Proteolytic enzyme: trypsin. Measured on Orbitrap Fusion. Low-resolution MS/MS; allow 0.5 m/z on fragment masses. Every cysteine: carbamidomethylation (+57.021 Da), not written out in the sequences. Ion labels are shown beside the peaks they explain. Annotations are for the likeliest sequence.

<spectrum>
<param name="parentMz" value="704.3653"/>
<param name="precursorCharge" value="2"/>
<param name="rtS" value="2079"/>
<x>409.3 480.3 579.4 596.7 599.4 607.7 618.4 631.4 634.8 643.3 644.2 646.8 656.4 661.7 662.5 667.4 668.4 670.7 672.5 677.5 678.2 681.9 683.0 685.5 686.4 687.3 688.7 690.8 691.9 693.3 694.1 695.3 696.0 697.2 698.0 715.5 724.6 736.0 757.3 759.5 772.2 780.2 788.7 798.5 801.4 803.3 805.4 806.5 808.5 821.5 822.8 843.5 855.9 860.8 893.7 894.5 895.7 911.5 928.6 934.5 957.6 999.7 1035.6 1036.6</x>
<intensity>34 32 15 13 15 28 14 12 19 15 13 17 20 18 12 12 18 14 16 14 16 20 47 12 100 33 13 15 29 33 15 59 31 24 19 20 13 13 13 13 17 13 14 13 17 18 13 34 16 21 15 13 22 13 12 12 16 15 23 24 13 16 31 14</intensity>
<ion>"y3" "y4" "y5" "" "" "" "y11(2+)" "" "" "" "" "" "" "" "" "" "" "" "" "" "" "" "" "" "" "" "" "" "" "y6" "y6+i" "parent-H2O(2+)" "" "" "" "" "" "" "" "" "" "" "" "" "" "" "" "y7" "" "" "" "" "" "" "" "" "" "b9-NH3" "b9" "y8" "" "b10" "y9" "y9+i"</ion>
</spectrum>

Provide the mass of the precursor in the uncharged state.
1406.716 Da, i.e. (m/z − 1.00728) × 2.

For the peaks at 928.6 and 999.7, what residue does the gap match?
The interval measures 71.1 and matches alanine (A), residue mass 71.0.

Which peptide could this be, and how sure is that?
#1 DGSLTQLNVAFSR (confidence 0.99)

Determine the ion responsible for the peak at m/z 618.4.
It is y11(2+) at m/z 618.4: the last 11 residues (SLTQLNVAFSR), charge 2+.